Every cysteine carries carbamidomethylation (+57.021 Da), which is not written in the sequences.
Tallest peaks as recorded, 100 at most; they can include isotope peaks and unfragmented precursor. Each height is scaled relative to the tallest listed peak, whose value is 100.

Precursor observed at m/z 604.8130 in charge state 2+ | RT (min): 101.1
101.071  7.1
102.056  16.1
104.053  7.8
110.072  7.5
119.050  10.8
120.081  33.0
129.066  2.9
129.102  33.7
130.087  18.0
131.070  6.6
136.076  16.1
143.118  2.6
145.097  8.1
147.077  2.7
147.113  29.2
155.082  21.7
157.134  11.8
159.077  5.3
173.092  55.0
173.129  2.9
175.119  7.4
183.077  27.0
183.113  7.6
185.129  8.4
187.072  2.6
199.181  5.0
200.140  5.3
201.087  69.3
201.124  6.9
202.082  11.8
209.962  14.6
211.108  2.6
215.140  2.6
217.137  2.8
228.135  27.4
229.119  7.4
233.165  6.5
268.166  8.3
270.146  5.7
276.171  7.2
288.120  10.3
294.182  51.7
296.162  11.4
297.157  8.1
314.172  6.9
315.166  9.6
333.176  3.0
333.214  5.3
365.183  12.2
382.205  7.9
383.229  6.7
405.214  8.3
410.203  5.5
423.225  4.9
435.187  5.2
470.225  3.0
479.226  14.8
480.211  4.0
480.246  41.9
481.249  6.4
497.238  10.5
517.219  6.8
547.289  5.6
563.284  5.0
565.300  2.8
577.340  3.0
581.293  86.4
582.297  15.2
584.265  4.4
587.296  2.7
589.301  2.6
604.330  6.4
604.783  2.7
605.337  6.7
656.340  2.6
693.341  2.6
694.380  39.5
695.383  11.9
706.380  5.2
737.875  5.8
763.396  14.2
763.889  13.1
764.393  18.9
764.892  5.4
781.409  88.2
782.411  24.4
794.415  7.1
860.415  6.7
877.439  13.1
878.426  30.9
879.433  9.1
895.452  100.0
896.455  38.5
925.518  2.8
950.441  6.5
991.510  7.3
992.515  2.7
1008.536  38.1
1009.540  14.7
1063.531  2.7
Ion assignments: 147.113 y1, 294.182 y2, 423.225 y3, 480.246 y4, 581.293 y5, 694.380 y6, 781.409 y7, 895.452 y8, 1008.536 y9, 201.087 b2, 314.172 b3, 129.102 y1-H2O, 130.087 y1-NH3, 276.171 y2-H2O, 405.214 y3-H2O, 563.284 y5-H2O, 763.396 y7-H2O, 382.205 y7-H2O++, 877.439 y8-H2O, 878.426 y8-NH3, 991.510 y9-NH3, 183.077 b2-H2O, 296.162 b3-H2O, 410.203 b4-H2O, 497.238 b5-H2O, 102.056 a1, 173.092 a2, 157.134 internal AL-CO, 159.077 internal TG, 173.129 internal SL-CO, 183.113 internal SL-H2O, 185.129 internal AL, 187.072 internal GE, 200.140 internal LN-CO, 201.124 internal SL, 202.082 internal NS, 215.140 internal LT, 228.135 internal LN, 288.120 internal TGE, 297.157 internal LNS-H2O, 315.166 internal LNS, 435.187 internal TGEF, 120.081 immonium F, 481.249 y4 M+1, 582.297 y5 M+1, 695.383 y6 M+1, 782.411 y7 M+1, 879.433 y8-NH3 M+1, 896.455 y8 M+1, 992.515 y9-NH3 M+1, 1009.540 y9 M+1
Candidate: EALNSLTGEFK
Match confidence: very high
Alternative assignments: none in contention
Modified residues: none | Backbone bonds with an ion: 9 of 10 | Species: Homo sapiens | Order not shown by the fragments: E1-A2

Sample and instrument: This sample is of Homo sapiens origin. Recorded for this sample: material: stimulated saliva; extract: LysC and trypsin digest; method: nano-LC C18 reversed phase, Q Exactive HF, top12 DDA HCD. These are HCD spectra.